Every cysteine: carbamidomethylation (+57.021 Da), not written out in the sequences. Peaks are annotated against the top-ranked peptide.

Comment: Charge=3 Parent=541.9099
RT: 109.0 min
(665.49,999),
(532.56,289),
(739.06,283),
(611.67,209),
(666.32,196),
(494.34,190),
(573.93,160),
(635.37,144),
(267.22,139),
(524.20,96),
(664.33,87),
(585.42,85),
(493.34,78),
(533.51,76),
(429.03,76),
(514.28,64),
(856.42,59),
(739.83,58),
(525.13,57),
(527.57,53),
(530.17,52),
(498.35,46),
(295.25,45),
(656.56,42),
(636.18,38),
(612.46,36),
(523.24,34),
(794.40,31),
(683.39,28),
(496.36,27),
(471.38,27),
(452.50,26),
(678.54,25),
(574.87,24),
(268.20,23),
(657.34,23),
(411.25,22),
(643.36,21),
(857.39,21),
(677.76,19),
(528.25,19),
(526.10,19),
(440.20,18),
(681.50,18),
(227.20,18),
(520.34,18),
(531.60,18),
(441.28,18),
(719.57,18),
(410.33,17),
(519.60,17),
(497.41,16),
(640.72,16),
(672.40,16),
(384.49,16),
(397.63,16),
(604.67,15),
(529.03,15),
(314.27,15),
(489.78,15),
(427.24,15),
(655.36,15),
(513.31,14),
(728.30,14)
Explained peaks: 665.49 = y11(2+); 739.06 = y12(2+); 267.22 = a2; 585.42 = y10(2+); 493.34 = y4; 295.25 = b2; 794.40 = y7; 683.39 = b5; 471.38 = y8(2+)
Peptide: FFCDLFGEDSMKK, probability 99%
Modifications: only the fixed ones | Formula: C73H106N16O22S2 | Theoretical neutral mass: 1622.7109 Da | Error: -1.9 ppm | Share of listed intensity explained: 39% | Backbone bonds with an ion: 6 of 12 | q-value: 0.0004 | Protein match: Heat shock 70 kDa protein 12B (A0A8W8L1B7) | Protein positions: 294-306 | Measured neutral mass: 1622.708 Da

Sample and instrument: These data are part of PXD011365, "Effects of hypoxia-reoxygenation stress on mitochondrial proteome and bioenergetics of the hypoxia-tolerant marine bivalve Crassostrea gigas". Organism of origin: Magallana gigas. Sample conditions: material: gill mitochondria; extract: phosphoprotein-enriched mitochondrial proteins. The peptides result from digestion with trypsin. Fragmentation type: CID. Expect fragment mass errors of up to 0.5 m/z.